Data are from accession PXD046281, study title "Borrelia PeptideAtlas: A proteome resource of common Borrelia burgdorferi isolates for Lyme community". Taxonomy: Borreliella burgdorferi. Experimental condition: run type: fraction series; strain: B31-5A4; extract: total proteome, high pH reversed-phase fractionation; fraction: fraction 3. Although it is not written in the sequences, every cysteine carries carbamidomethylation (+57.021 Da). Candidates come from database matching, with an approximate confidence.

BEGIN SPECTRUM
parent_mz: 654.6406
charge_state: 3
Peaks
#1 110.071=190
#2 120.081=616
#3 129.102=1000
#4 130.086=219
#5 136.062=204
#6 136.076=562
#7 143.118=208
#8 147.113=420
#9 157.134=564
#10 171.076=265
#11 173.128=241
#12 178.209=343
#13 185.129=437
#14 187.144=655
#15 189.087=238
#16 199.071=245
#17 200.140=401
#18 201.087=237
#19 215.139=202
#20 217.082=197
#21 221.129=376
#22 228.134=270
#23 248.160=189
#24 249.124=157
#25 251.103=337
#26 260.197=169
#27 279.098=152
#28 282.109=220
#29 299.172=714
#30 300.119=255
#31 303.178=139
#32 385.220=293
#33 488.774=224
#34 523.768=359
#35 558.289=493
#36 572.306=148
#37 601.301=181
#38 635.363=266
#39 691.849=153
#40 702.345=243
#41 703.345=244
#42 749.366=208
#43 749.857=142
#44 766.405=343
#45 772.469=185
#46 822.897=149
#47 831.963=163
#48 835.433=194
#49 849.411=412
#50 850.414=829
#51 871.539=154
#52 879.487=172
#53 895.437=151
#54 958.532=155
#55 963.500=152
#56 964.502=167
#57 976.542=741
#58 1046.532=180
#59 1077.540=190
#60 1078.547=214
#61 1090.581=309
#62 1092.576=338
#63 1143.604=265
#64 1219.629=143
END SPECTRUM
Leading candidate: N[Deamidated]TTFDYENPLMHIHTK
Posterior probability: 99%
Mods: deamidation on N1; Formula: C87H128N22O28S; Calculated mass: 1960.8989 Da; Precursor error: +0.5 ppm; Bond coverage: 13 of 15; Measured neutral mass: 1960.900 Da; Order not shown by the fragments: N1-T2, H12-I13
Assignments:
  147.113 y1
  248.160 y2
  385.220 y3
  635.363 y5
  766.405 y6
  879.487 y7
  976.542 y8
  488.774 y8(2+)
  1090.581 y9
  1219.629 y10
  691.849 y11(2+)
  749.366 y12(2+)
  822.897 y13(2+)
  217.082 b2
  129.102 y1-18
  130.086 y1-17
  958.532 y8-18
  199.071 b2-18
  300.119 b3-18
  189.087 a2
  110.071 Imm-H
  120.081 Imm-F
  136.076 Imm-Y
  749.857 y12(2+) 13C